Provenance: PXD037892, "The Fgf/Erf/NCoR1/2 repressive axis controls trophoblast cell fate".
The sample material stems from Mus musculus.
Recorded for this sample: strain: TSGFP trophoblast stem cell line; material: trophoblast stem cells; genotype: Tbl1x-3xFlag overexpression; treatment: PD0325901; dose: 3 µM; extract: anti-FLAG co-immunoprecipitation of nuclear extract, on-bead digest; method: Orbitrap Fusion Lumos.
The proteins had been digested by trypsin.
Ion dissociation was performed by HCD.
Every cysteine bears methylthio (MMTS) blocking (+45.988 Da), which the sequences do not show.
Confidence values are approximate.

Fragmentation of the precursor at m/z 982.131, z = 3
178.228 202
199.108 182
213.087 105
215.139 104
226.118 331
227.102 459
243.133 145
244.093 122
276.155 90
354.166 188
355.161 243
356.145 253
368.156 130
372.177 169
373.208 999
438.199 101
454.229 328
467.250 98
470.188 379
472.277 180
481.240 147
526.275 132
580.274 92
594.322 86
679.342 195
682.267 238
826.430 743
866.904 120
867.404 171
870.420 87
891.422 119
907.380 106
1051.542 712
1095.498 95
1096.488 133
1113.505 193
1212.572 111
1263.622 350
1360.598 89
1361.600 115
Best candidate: ELELEQQNEVPEENPDPQPQEVPEK
Conf.: fairly confident
Share of listed intensity explained: 89%
Backbone bonds with an ion: 11 of 24
Protein match: Histone-lysine N-methyltransferase SETD5 (Setd5, Q5XJV7)
Residues: 447-471
Measured neutral mass: 2943.371 Da
Residues the ladder does not order: E1-L2, L4-Q7, N8-E9, P11-N14, P15-D16, P17-Q18, P19-E21, E24-K25
Interpreted peaks:
ion	m/z
y2	276.155
y3	373.208
y4	472.277
y7	826.430
y9	1051.542
y9++	526.275
y11	1263.622
y15++	866.904
b2	243.133
b3	372.177
b7	870.420
b9	1113.505
b10	1212.572
b3-H2O	354.166
b4-H2O	467.250
b9-H2O	1095.498
b9-NH3	1096.488
a2	215.139
int. PE-CO	199.108
int. PD	213.087
int. PQ	226.118
int. PE	227.102
int. NE	244.093
int. PQE	355.161
int. PEE	356.145
int. PDPQ	438.199
int. PQEV	454.229
int. PEEN	470.188
int. PQPQE	580.274
int. PQPQEV	679.342
int. PEENPD	682.267
y15++ M+1	867.404